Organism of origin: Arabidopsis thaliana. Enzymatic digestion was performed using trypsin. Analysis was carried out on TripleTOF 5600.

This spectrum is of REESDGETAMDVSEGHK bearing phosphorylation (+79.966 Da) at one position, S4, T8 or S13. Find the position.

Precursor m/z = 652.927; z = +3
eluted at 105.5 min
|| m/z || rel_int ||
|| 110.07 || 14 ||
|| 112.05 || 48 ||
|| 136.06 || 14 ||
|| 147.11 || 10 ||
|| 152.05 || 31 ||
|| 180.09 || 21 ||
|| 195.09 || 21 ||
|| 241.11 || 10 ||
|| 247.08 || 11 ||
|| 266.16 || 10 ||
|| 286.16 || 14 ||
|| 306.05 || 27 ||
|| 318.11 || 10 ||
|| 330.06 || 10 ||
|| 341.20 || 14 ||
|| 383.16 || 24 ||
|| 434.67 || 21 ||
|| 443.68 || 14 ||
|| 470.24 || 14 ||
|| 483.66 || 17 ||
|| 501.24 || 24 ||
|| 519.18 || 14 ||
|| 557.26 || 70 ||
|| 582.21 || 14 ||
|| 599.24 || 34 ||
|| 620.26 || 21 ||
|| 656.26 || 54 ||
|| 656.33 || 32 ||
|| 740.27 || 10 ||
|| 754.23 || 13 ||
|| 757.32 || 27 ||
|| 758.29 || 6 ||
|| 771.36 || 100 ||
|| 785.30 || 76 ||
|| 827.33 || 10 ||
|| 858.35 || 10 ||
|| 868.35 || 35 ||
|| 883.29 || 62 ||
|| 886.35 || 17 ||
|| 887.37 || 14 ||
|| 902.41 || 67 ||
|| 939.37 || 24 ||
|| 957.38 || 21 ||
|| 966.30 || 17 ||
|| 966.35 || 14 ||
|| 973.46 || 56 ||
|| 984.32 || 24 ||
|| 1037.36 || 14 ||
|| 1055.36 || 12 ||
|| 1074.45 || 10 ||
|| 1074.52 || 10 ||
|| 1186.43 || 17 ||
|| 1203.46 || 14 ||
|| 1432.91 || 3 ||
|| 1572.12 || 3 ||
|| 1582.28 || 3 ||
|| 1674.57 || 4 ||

The modification lies on S4, hence REES(+79.97)DGETAMDVSEGHK. What is seen for b6 at 754.23 and b7 at 883.29 fits S4 and does not fit T8. Looking at y5 at 557.26, y7 at 771.36 and y8 at 902.41, the match is with S4, not with S13.

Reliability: 0.99
Fragment assignments: y3 341.20 | y4 470.24 | y5 557.26 | y6 656.33 | y7 771.36 | y8 902.41 | y9 973.46 | b6 754.23 | b7 883.29 | b8 984.32 | b9 1055.36 | b10 1186.43 | y2-H2O 266.16 | b5-H3PO4 599.24 | b6-H3PO4 656.26 | b7-H3PO4 785.30 | b8-H3PO4 886.35 | b8-H2O 966.30 | b8-H3PO4(2+) 443.68 | b8-H2O(2+) 483.66 | b9-H3PO4 957.38 | b9-H2O 1037.36 | b9-H2O(2+) 519.18 | b11-H3PO4 1203.46 | precursor-H3PO4(3+) 620.26 | int GH 195.09 | H immonium 110.07